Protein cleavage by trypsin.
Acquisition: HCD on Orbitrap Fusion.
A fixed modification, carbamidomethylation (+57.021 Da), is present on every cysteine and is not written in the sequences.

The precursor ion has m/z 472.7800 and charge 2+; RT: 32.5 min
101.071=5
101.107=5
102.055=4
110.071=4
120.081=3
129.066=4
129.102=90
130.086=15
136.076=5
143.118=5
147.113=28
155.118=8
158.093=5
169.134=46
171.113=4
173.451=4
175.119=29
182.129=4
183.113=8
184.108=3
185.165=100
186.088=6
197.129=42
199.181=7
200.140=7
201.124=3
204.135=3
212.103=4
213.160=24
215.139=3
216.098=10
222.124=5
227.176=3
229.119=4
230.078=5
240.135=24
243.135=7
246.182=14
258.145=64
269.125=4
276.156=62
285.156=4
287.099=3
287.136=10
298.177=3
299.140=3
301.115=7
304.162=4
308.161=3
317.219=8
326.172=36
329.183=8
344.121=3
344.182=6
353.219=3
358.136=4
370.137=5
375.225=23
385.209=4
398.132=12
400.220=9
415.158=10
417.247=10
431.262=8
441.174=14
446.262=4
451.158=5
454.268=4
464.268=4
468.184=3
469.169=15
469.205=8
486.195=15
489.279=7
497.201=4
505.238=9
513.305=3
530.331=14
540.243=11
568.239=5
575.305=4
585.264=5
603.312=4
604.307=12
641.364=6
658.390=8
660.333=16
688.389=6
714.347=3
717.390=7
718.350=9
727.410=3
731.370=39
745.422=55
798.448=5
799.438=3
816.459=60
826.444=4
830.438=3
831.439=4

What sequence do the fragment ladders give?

The precursor, m/z 472.7800 with charge state 2+, has neutral mass 943.545 Da.

y ladder, starting at 19.018 for water plus a proton, read from the C-terminus:
y1 175.119: +156.101 = R
y2 304.162: +129.043 = E
y3 417.247: +113.085 = L/I
y4 530.331: +113.084 = L/I
y5 658.390: +128.059 = Q
y6 745.422: +87.032 = S
y7 816.459: +71.037 = A
From the final y ion to the full peptide (MH+): 128.09 = K

Assigned peptide KASQILER, theoretical mass 943.545 Da. The masses do not tell L from I, so that choice is not read from the ladders.

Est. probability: 99%
Fragment annotation: immonium Q = 101.071, a(1) = 101.107, immonium E = 102.055, y(1)-NH3 = 158.093, y(1) = 175.119, b(2)-H2O = 182.129, b(2)-NH3 = 183.113, b(2) = 200.140, y(2)-NH3 = 287.136, y(2) = 304.162, int(SQI) = 329.183, y(3)-NH3 = 400.220, y(3) = 417.247, precursor-NH3++ = 464.268, y(4)-NH3 = 513.305, y(4) = 530.331, y(5)-NH3 = 641.364, y(5) = 658.390, y(6)-H2O = 727.410, y(6) = 745.422, y(7)-H2O = 798.448, y(7)-NH3 = 799.438, y(7) = 816.459
Another precursor seems to contribute: EKLEAEVK (2+, m/z 473.27): y(1) = 147.113, y(2) = 246.182, b(2) = 258.145, y(3) = 375.225, y(4) = 446.262, y(5) = 575.305, y(6) = 688.389